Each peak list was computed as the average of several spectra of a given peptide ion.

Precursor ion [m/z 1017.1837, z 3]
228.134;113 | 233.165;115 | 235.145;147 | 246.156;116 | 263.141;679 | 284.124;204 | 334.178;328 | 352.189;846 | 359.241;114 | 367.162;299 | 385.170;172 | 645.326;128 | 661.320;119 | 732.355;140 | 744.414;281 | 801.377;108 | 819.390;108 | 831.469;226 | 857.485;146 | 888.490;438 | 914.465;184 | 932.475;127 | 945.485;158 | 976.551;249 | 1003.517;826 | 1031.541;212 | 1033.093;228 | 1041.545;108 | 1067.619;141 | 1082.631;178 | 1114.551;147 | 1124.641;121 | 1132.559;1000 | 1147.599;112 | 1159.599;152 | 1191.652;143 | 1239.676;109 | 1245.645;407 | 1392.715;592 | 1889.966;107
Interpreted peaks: 246.156 is y2 +AR, 359.241 is y3 +L, 831.469 is y8, 888.490 is y9 +G, 1003.517 is y10 +N[+0.9840], 1132.559 is y11 +E, 1245.645 is y12 +I, 1392.715 is y13 +F, 1889.966 is y18, 945.485 is y18++, 1159.599 is y22++, 661.320 is b6, 732.355 is b7 +A, 819.390 is b8 +S, 932.475 is b9 +L, 1031.541 is b10 +V, 1114.551 is y11-H2O, 801.377 is b8-H2O, 914.465 is b9-H2O, 284.124 is internal-Q[+0.9840]PG, 385.170 is internal-PGET, 645.326 is internal-PGETIF
Possible peptides: {"ELAEFAASLVQ[+0.9840]PGETIFIEN[+0.9840]GSSNALLAR": "99%"}
Molecular formula: C135H213N33O47
Calculated monoisotopic mass: 3048.5292 Da
Backbone bonds with an ion: 14 of 28
Protein's organism: Escherichia coli
Stretches of unproven order: E1-A6, P12-I16, S22-L26, A28-R29

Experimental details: Sample organism: Escherichia coli. Fragmentation was done with HCD.